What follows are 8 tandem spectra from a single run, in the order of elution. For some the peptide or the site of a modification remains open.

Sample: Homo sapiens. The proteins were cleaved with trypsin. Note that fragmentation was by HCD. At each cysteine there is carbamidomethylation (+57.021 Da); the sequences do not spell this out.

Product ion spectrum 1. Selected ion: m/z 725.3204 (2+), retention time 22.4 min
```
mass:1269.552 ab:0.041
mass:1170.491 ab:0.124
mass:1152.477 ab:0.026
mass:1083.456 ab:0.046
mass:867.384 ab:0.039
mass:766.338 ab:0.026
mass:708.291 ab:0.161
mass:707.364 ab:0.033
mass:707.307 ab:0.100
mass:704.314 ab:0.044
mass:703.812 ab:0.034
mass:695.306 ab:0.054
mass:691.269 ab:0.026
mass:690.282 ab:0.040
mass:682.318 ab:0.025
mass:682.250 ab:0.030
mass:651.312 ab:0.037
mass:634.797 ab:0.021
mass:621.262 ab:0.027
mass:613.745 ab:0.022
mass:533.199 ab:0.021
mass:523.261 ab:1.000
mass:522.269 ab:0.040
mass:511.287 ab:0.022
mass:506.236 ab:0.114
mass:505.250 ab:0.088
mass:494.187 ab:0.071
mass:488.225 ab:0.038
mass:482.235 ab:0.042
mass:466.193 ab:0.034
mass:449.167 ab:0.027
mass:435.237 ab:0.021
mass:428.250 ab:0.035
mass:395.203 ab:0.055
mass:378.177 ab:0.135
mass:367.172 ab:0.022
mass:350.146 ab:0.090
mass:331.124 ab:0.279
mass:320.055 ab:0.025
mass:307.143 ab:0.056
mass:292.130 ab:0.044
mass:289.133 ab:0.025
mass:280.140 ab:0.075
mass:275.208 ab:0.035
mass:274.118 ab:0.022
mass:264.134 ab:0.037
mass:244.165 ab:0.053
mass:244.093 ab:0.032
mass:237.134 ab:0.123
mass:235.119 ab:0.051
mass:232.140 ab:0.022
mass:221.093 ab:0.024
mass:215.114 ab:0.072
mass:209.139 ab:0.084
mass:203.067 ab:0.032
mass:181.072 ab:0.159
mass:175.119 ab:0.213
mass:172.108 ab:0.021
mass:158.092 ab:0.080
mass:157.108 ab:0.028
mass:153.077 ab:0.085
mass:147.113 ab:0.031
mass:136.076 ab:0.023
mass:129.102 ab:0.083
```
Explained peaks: y(1) (147.113); y(2) (275.208); y(3) (435.237); y(4) (522.269); y(5) (651.312); y(6) (766.338); y(7) (867.384); y(9) (1083.456); y(10) (1170.491); y(11) (1269.552); b(1) (181.072); b(2) (280.140); b(3) (367.172); y(1)-H2O (129.102); y(10)-H2O (1152.477); a(1) (153.077)
Putative peptide: [+43.0058]-HVSSETDESCKK [firm]

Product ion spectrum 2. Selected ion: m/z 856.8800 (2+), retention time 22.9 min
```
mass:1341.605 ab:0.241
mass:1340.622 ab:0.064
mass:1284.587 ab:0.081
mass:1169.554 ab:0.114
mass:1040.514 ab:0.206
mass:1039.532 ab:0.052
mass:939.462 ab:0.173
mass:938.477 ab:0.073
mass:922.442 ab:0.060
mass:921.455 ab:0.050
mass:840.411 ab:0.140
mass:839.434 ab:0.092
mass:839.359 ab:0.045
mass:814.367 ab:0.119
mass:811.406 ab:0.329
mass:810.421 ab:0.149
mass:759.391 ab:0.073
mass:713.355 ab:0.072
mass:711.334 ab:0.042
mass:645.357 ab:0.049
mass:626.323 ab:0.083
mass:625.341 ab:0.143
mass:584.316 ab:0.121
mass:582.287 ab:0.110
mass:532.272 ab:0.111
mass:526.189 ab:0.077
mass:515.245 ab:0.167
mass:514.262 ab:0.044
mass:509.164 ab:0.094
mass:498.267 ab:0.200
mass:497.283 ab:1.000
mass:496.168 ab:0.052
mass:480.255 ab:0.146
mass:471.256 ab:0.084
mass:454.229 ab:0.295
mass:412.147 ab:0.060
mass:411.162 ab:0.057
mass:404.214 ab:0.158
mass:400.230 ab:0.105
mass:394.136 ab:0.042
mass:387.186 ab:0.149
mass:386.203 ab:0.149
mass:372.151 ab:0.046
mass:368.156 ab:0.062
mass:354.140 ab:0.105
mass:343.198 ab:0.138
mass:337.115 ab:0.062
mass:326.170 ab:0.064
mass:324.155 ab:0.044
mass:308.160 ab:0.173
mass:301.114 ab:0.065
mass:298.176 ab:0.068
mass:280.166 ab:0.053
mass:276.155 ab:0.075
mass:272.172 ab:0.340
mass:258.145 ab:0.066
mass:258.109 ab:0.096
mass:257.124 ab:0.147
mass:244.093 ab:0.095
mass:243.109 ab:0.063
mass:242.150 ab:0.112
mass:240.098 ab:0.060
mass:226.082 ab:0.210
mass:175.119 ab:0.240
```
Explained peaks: y(1) (175.119); y(3) (400.230); y(4) (497.283); y(5) (625.341); y(7) (811.406); y(8) (939.462); y(9) (1040.514); y(10) (1169.554); y(11) (1284.587); y(12) (1341.605); b(2) (244.093); b(3) (372.151); y(4)-NH3 (480.255); y(8)-NH3 (922.442); b(2)-H2O (226.082); b(3)-H2O (354.140); b(4)-H2O (411.162); b(4)-NH3 (412.147); b(5)-H2O (526.189); int(NQ) (243.109); int(Q[+0.9840]Q) (258.109); int(QGD) (301.114)
Putative peptide: ENQGDETQGQ[+0.9840]QPPQR [tentative]; or ENQGDETQGQQ[+0.9840]PPQR [tentative]; or ENQGDETQ[+0.9840]GQQPPQR [speculative]
Localization is not certain.

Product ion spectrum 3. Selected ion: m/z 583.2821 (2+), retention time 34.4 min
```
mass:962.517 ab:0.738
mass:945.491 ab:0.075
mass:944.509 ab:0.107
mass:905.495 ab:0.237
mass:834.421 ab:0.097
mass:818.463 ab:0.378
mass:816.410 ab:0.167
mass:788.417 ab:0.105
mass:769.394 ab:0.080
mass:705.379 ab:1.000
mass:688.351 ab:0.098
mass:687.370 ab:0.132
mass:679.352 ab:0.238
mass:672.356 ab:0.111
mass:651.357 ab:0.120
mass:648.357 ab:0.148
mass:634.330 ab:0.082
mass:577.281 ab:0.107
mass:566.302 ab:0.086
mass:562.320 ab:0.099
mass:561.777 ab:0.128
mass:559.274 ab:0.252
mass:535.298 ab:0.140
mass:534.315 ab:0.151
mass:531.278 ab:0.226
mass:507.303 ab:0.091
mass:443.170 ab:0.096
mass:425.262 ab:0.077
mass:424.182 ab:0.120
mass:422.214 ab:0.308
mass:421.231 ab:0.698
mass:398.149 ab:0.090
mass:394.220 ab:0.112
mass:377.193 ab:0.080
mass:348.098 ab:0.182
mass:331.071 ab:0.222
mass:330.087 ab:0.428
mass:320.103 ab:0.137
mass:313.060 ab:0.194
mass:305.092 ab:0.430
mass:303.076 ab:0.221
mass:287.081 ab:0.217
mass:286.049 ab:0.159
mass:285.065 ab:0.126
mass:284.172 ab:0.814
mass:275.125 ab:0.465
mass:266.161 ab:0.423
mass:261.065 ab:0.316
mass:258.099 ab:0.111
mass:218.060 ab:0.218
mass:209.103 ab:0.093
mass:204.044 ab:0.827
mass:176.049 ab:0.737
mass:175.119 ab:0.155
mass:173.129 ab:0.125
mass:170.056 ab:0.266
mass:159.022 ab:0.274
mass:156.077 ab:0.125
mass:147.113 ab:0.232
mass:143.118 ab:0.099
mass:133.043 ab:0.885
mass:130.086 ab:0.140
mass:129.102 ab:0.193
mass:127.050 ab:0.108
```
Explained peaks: y(1) (147.113); y(2) (284.172); y(3) (421.231); y(4) (534.315); y(5) (648.357); y(6) (705.379); y(7) (818.463); y(8) (905.495); y(9) (962.517); b(1) (204.044); b(2) (261.065); b(3) (348.098); y(1)-H2O (129.102); y(1)-NH3 (130.086); y(2)-H2O (266.161); y(6)-NH3 (688.351); y(9)-H2O (944.509); y(9)-NH3 (945.491); b(3)-H2O (330.087); b(4)-H2O (443.170); a(1) (176.049); a(3) (320.103); int(HH) (275.125); int(GNIH) (422.214); Imm-C(cam) (133.043)
Putative peptide: [+43.0058]-CGSLGNIHHK [firm]

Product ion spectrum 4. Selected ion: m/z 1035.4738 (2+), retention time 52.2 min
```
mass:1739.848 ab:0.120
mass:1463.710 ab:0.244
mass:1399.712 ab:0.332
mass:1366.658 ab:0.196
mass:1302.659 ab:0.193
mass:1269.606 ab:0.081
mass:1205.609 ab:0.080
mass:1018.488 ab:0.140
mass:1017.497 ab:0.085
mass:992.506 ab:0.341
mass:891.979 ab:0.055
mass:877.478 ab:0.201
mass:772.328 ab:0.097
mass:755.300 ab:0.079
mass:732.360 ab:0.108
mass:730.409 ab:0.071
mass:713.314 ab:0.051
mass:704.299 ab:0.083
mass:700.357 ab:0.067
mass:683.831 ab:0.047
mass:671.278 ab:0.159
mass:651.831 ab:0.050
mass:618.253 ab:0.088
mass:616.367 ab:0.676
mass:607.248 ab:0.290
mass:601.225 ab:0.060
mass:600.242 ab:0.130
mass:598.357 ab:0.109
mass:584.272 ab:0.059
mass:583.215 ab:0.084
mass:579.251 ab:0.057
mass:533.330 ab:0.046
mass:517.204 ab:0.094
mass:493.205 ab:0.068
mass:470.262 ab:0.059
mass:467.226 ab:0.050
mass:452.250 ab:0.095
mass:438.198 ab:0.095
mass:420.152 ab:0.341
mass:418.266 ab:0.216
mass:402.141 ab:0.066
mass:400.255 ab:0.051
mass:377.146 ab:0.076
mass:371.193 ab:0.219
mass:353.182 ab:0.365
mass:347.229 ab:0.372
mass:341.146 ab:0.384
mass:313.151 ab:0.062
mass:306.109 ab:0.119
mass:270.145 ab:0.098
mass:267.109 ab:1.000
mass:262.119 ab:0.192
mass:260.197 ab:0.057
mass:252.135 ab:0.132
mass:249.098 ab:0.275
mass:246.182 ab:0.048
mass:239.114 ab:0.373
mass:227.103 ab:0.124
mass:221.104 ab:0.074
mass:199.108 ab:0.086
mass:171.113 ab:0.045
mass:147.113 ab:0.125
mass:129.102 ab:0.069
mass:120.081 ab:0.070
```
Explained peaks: y(1) (147.113); y(2) (260.197); y(3) (347.229); y(5) (533.330); y(11) (1269.606); y(12) (1366.658); y(12)++ (683.831); y(13) (1463.710); y(13)++ (732.360); b(2) (267.109); b(4) (493.205); b(5) (607.248); b(6) (704.299); y(1)-H2O (129.102); y(6)-CH4SO (616.367); y(11)-CH4SO (1205.609); y(12)-CH4SO (1302.659); y(12)-CH4SO++ (651.831); y(13)-CH4SO (1399.712); y(13)-CH4SO++ (700.357); y(16)-CH4SO (1739.848); b(2)-H2O (249.098); a(2) (239.114); a(5) (579.251); int(PEN) (341.146); int(PENP) (438.198); int(PPPYE) (584.272); int(PPPYEE) (713.314)
Putative peptide: HEPENPPPYEEAM[+15.9949]SVSLK [good]

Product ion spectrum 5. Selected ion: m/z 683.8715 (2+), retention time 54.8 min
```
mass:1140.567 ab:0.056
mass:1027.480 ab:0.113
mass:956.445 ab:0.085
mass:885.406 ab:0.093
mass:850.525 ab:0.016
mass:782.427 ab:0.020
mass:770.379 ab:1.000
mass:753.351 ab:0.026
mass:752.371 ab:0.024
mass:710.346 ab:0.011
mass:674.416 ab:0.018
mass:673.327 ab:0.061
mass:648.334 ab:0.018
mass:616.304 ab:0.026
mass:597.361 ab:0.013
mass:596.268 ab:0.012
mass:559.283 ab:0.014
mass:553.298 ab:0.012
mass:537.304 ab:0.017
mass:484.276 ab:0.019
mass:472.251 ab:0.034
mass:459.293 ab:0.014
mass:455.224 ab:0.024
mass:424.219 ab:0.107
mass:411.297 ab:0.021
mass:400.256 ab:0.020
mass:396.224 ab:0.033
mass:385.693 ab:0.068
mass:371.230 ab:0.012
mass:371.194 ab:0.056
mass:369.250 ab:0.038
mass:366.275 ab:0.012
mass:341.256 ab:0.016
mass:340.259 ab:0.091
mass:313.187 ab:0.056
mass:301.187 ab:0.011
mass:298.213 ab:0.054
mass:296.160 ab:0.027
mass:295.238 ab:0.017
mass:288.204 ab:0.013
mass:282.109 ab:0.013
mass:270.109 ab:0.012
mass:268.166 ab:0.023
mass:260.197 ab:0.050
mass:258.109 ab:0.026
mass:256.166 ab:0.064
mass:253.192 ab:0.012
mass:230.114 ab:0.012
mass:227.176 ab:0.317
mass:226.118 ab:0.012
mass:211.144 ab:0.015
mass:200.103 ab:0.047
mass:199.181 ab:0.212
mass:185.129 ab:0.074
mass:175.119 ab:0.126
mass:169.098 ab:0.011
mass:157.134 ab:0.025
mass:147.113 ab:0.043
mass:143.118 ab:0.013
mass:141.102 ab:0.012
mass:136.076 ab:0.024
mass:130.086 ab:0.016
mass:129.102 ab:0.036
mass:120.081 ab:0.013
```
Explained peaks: y(1) (175.119); y(4) (472.251); y(5) (559.283); y(6) (616.304); y(7) (673.327); y(8) (770.379); y(8)++ (385.693); y(9) (885.406); y(10) (956.445); y(11) (1027.480); y(12) (1140.567); b(2) (227.176); b(3) (340.259); b(4) (411.297); b(6) (597.361); y(4)-NH3 (455.224); y(8)-H2O (752.371); y(8)-NH3 (753.351); a(2) (199.181); int(PA-CO) (141.102); int(LA-CO) (157.134); int(PA) (169.098); int(LA) (185.129); int(LAA) (256.166); int(AAD) (258.109); int(DPG) (270.109); int(LLA) (298.213); int(LLAA) (369.250); int(LAAD) (371.194)
Putative peptide: LLLAADPGGSPAQ[+0.9840]R [firm]

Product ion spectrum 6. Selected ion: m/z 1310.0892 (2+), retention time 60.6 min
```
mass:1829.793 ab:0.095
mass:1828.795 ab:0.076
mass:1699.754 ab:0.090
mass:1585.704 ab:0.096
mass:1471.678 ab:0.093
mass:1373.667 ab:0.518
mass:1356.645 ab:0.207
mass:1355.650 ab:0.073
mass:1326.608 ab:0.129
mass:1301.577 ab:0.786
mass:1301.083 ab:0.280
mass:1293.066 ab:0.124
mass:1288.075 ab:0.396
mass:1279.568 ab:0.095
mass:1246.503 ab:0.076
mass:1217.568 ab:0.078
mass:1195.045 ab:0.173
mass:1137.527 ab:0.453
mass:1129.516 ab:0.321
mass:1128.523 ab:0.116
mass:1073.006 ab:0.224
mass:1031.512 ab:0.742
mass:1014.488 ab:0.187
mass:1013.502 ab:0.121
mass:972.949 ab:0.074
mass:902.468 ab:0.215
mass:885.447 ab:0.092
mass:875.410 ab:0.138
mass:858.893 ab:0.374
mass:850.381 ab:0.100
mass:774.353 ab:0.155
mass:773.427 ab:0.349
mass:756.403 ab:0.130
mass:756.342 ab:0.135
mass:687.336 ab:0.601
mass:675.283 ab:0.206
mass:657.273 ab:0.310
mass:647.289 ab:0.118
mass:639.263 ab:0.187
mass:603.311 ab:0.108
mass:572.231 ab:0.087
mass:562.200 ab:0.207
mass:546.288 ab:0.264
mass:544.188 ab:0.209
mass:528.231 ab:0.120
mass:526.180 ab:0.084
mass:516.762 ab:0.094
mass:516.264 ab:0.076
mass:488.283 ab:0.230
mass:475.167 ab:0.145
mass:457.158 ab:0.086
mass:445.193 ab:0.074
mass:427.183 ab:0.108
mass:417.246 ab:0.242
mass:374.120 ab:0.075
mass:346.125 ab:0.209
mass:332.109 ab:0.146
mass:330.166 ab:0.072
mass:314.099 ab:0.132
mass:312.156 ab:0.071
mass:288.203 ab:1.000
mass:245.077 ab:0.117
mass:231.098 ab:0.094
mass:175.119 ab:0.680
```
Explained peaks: y(1) (175.119); y(2) (288.203); y(3) (417.246); y(4) (546.288); y(6) (773.427); y(7) (902.468); y(8) (1031.512); y(11) (1373.667); y(11)++ (687.336); y(14)++ (858.893); y(16)++ (972.949); y(18)++ (1073.006); y(19)++ (1137.527); y(20)++ (1195.045); b(2) (231.098); b(3) (346.125); b(4) (475.167); b(5) (562.200); b(6) (675.283); b(7) (774.353); b(11) (1246.503); y(6)-NH3 (756.403); y(7)-NH3 (885.447); y(8)-H2O (1013.502); y(8)-NH3 (1014.488); y(9)-H2O (1128.523); y(9)-NH3 (1129.516); y(11)-H2O (1355.650); y(11)-NH3 (1356.645); y(12)-NH3 (1471.678); y(13)-NH3 (1585.704); y(14)-NH3 (1699.754); y(14)-NH3++ (850.381); y(15)-NH3 (1828.795); b(4)-H2O (457.158); b(5)-H2O (544.188); b(6)-H2O (657.273); b(7)-H2O (756.342); a(6) (647.289); precursor-H2O++ (1301.083); precursor-NH3++ (1301.577); int(ED) (245.077); int(ESL-H2O) (312.156); int(DES-H2O) (314.099); int(ESL) (330.166); int(DES) (332.109); int(EDE) (374.120); int(DESL) (445.193); y(15)-NH3 13C (1829.793)
Putative peptide: TEDESLVENNDNIDEEAREELR [firm]

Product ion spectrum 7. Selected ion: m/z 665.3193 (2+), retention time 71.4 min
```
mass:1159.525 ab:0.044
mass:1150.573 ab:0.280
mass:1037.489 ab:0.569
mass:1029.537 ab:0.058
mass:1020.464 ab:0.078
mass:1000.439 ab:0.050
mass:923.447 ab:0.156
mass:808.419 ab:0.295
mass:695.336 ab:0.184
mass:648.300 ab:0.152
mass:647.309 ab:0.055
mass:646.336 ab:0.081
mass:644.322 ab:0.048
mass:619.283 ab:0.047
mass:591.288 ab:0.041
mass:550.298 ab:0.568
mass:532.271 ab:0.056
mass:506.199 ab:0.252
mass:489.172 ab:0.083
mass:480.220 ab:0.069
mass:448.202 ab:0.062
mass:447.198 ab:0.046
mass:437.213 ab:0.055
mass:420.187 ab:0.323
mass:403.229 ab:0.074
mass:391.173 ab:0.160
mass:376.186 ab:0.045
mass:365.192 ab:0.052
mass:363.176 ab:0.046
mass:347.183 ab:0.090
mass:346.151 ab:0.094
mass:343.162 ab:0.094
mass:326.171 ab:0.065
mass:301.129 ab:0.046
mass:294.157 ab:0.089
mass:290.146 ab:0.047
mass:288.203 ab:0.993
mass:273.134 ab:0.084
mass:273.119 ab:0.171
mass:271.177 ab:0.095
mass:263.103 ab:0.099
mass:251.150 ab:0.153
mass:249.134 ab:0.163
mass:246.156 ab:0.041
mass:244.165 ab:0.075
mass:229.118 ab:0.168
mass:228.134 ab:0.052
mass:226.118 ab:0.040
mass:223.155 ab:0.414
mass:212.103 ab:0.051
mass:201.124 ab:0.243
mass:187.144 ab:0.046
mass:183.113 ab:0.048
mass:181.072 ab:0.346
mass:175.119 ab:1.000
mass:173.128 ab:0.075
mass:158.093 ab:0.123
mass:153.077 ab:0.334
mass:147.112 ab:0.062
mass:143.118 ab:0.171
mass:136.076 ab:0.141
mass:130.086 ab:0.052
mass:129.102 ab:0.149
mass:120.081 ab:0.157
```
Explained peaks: y(1) (175.119); y(2) (288.203); y(3) (403.229); y(4) (532.271); y(5) (695.336); y(6) (808.419); y(7) (923.447); y(8) (1037.489); y(9) (1150.573); y(1)-NH3 (158.093); y(2)-NH3 (271.177); y(8)-NH3 (1020.464); int(DL-CO) (201.124); int(IN) (228.134); int(DL) (229.118); int(IND) (343.162); Imm-Y (136.076)
Putative peptide: [+42.0106]-HINDLYEDLR [good]

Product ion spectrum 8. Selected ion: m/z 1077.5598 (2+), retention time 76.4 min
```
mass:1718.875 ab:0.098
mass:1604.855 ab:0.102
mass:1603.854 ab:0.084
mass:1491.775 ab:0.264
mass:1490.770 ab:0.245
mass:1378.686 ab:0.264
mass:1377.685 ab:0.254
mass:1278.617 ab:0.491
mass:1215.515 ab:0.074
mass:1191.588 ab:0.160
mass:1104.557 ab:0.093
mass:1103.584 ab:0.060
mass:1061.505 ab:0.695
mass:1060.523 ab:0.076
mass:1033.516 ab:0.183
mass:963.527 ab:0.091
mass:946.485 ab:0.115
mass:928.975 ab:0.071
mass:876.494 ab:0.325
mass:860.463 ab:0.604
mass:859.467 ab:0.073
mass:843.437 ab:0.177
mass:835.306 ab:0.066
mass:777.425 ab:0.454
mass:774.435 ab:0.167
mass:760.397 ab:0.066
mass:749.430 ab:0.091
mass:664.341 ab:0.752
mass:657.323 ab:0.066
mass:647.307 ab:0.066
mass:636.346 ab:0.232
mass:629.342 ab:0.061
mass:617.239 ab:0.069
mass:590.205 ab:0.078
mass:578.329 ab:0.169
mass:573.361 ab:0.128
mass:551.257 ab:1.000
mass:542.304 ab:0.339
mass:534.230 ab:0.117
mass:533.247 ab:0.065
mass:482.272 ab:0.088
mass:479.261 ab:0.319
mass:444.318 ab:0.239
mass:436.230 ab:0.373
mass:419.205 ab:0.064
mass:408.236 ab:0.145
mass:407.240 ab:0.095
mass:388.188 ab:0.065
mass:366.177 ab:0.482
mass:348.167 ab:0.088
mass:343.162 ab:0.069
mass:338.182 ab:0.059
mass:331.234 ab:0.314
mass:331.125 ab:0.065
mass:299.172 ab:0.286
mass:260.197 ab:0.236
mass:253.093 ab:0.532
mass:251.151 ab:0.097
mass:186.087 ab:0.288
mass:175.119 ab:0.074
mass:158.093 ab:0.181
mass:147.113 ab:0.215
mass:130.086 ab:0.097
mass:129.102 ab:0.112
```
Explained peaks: y(1) (147.113); y(2) (260.197); y(3) (331.234); y(4) (444.318); y(5) (573.361); y(7) (774.435); y(9) (946.485); y(10) (1033.516); y(11) (1104.557); y(12) (1191.588); y(13) (1278.617); y(14) (1377.685); y(15) (1490.770); y(16) (1603.854); y(17) (1718.875); b(2) (186.087); b(3) (299.172); b(4) (436.230); b(5) (551.257); b(6) (664.341); b(7) (777.425); b(8) (876.494); b(9) (963.527); y(1)-H2O (129.102); y(1)-NH3 (130.086); b(4)-NH3 (419.205); b(5)-H2O (533.247); b(5)-NH3 (534.230); b(7)-NH3 (760.397); b(8)-NH3 (859.467); b(11)-H2O (1103.584); a(2) (158.093); a(4) (408.236); a(6) (636.346); a(7) (749.430); int(IH) (251.151); int(HD) (253.093); int(SNE) (331.125); int(IHD) (366.177); int(IHDI) (479.261); y(14) 13C (1378.686); y(15) 13C (1491.775); y(16) 13C (1604.855)
Putative peptide: NAIHDILVSSASGN[+0.9840]SNELALK [good]; or NAIHDILVSSASGNSN[+0.9840]ELALK [speculative]
Localization is not certain.